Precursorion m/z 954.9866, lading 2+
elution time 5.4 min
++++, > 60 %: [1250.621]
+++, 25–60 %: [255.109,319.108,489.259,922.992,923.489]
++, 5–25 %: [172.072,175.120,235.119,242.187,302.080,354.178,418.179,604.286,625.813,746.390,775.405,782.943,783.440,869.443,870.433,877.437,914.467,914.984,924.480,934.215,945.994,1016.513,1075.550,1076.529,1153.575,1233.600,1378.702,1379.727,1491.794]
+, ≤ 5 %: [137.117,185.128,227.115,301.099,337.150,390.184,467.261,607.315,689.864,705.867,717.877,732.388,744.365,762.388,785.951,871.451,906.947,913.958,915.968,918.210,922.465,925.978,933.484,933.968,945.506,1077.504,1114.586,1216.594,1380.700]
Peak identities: b2 172.072 | y1 175.120 | internal PH 235.119 | internal LK 242.187 | b3-CH4SO 255.109 | b3-H2O 301.099 | b3-NH3 302.080 | b3 319.108 | b4-CH4SO 354.178 | a4 390.184 | b4 418.179 | b5-CH4SO 467.261 | y3 489.259 | y4 604.286 | y9++ 625.813 | y10++ 689.864 | y5 732.388 | y6 869.443 | precursor-CH4SO++ 922.992 | precursor-CH4SO++ M+1 923.489 | precursor-H2O++ 945.994 | y7 1016.513 | y8 1153.575 | y9-NH3 1233.600 | y9 1250.621 | y10 1378.702 | y11 1491.794
Putative peptide: NGM(ox)VLKPHFHKDWQR
Confidence: confident, 99%
Modified residues: oxidation on M3; Formula: C86H129N27O21S; Calculated mass: 1907.9577 Da; Precursor mass error: +0.5 ppm; Protein match: Large ribosomal subunit protein eL13 (RPL13, P26373); Location: 6-20; Organism: Homo sapiens; Precursor neutral mass: 1907.959 Da; Residues whose order the peaks leave open: N1-G2, W13-Q14

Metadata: Taxonomy: Homo sapiens. The sample: material: cultured colon cancer cells; method: Q Exactive LC-MS/MS. Protein cleavage by trypsin. Fragmentation was carried out by HCD.